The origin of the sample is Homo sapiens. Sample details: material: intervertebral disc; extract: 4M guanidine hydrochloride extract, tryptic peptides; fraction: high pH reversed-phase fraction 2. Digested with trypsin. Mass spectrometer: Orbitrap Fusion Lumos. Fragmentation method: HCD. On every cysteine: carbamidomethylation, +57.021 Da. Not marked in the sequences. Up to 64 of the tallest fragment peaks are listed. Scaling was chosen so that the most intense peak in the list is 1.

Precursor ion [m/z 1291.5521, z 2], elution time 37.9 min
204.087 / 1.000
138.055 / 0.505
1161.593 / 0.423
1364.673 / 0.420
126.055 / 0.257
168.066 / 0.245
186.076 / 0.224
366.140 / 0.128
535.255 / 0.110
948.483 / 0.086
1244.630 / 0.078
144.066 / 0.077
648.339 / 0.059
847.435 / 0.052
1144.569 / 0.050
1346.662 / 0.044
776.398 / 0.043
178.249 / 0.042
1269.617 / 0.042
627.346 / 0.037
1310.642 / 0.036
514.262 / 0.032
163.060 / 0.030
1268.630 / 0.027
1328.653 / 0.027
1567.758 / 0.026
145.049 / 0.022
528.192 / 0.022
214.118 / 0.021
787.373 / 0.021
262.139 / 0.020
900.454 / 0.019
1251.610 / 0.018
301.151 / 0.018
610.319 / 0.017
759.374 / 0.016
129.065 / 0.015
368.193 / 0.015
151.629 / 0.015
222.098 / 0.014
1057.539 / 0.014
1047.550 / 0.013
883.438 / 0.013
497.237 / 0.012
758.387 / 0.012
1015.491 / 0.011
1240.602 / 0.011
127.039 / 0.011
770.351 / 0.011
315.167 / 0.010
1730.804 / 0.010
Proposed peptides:
1. N(HexNAc3Hex5)VTAQICIDK as its M+1 isotope (confidence 90%)
Modifications: an N-glycan of composition HexNAc3Hex5 on N1 | Formula: C102H173N17O57S | Matched intensity: 83% | Bond coverage: 9 of 9 | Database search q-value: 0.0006 | Protein match: Collagen alpha-1(VI) chain (COL6A1, P12109) | Protein positions: 804-813 | Protein's organism: Homo sapiens | Order taken from the database: none
What each peak is: 138.055: HexNAc fragment, 144.066: HexNAc fragment, 168.066: HexNAc-2H2O, 186.076: HexNAc-H2O, 204.087: HexNAc, 214.118: b2, 262.139: y2, 301.151: internal-TAQ, 315.167: b3, 366.140: HexHexNAc, 368.193: b4-H2O, 497.237: b5-NH3, 514.262: b5, 528.192: Hex2HexNAc, 535.255: y4, 610.319: b6-NH3, 627.346: b6, 648.339: y5, 758.387: y6-H2O, 759.374: y6-NH3, 770.351: b7-NH3, 776.398: y6, 787.373: b7, 847.435: y7, 883.438: b8-NH3, 900.454: b8, 948.483: y8, 1015.491: b9, 1047.550: y9, 1161.593: Y0, 1364.673: Y1, 1567.758: Y2